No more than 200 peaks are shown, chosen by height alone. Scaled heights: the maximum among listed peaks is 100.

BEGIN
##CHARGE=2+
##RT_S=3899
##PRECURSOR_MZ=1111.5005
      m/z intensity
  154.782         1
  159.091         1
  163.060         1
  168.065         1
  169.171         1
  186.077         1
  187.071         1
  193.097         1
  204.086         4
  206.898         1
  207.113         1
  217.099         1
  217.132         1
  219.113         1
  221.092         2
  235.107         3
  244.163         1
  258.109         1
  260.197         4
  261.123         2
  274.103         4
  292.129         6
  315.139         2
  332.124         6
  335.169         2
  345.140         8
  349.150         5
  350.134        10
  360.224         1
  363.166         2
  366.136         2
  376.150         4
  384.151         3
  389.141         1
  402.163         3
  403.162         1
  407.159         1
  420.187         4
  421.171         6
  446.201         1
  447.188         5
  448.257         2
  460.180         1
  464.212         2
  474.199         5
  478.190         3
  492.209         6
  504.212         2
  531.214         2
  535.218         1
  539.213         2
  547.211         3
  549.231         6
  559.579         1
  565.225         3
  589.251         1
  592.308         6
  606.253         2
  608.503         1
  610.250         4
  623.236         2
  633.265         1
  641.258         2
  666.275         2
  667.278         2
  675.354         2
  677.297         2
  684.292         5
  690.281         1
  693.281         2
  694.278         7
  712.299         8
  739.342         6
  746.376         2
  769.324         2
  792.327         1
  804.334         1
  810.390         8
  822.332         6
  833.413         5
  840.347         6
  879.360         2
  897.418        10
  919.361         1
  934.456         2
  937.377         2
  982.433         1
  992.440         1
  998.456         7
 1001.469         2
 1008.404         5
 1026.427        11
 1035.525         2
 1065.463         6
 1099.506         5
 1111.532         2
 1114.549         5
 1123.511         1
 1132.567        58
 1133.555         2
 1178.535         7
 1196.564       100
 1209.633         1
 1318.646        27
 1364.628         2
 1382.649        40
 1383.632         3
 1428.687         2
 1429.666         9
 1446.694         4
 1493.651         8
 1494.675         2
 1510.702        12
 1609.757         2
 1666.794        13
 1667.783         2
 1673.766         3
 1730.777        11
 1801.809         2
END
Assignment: FSDAAGYQWPTTSAM[Oxidation]GSGMKL
Assignment confidence: near certain, 99%
Other possibilities: n/a
Elemental formula: C97H144N24O32S2
Theoretical neutral mass: 2220.9820 Da
Share of listed intensity explained: 78%
Species: Sordaria macrospora
Order taken from the database: F1-S2, G16-S17, G18-M19, K20-L21
Fragment annotation:
mz,ion
260.197,y2+
448.257,y4+
592.308,y6+
739.342,y7+
810.390,y8+
897.418,y9+
998.456,y10+
1099.506,y11+
1196.564,y12+
1382.649,y13+
1510.702,y14+
1673.766,y15+
1730.777,y16+
1801.809,y17+
235.107,b2+
350.134,b3+
421.171,b4+
492.209,b5+
549.231,b6+
712.299,b7+
840.347,b8+
1026.427,b9+
675.354,y7-CH4SO+
833.413,y9-CH4SO+
1132.567,y12-CH4SO+
1178.535,y12-H2O+
1318.646,y13-CH4SO+
1364.628,y13-H2O+
1446.694,y14-CH4SO+
1493.651,y14-NH3+
1609.757,y15-CH4SO+
1666.794,y16-CH4SO+
217.099,b2-H2O+
332.124,b3-H2O+
474.199,b5-H2O+
531.214,b6-H2O+
694.278,b7-H2O+
822.332,b8-H2O+
1008.404,b9-H2O+
207.113,a2+
464.212,a5+
187.071,int. DA
193.097,int. GY-CO
221.092,int. GY
258.109,int. DAA
274.103,int. SDA
292.129,int. YQ
345.140,int. SDAA
349.150,int. GYQ
363.166,int. AAGY
407.159,int. TSAM[Oxidation]
420.187,int. AGYQ
159.091,W immonium

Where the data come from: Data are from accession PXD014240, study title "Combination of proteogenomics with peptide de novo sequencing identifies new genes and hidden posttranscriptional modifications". The sample comes from Sordaria macrospora. The proteins were cleaved with trypsin.